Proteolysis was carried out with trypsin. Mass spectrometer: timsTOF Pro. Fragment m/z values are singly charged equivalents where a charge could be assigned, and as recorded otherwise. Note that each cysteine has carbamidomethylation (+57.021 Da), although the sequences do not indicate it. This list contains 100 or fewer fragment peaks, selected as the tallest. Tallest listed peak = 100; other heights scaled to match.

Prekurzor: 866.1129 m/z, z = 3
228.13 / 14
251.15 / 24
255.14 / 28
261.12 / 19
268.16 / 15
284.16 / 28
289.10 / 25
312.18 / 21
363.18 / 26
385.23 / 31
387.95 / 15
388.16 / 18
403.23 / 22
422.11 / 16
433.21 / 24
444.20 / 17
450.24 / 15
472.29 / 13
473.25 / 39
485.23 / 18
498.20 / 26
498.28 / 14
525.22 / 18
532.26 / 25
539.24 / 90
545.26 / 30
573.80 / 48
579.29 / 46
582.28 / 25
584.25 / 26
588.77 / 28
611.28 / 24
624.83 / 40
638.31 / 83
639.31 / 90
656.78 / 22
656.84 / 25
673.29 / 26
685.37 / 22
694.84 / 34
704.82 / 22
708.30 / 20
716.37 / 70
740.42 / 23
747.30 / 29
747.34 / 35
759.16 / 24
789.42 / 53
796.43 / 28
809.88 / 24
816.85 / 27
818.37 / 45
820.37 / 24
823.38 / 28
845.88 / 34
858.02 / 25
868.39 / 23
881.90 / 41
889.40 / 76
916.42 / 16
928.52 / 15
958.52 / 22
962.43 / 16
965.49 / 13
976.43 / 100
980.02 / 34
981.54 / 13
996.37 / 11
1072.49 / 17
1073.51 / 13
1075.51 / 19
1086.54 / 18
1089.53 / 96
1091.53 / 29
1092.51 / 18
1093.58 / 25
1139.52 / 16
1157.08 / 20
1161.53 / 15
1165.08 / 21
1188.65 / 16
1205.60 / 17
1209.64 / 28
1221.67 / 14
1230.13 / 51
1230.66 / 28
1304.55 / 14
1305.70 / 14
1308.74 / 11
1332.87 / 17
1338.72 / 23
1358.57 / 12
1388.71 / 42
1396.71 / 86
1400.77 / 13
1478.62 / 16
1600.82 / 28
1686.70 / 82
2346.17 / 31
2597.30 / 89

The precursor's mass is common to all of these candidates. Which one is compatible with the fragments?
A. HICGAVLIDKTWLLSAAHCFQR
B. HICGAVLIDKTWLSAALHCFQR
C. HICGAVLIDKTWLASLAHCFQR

Result: A, HICGAVLIDKTWLLSAAHCFQR. Matched b and y ions by option: 16 for A, 13 for B and 14 for C.

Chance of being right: 99%
Fragment matches:
  228.13 int(GAV)
  251.15 b2
  261.12 b5-H2O++
  388.16 int(CGAV)
  433.21 y3-NH3
  450.24 y3
  539.24 b5
  545.26 y9++
  638.31 b6
  694.84 y11++
  747.34 y5
  818.37 y6
  889.40 y7
  976.43 y8
  980.02 y16++
  1072.49 y9-NH3
  1089.53 y9
  1093.58 y19++
  1165.08 y20-NH3++
  1230.13 y21++
  1388.71 y11
  1600.82 y13-NH3
  2346.17 y20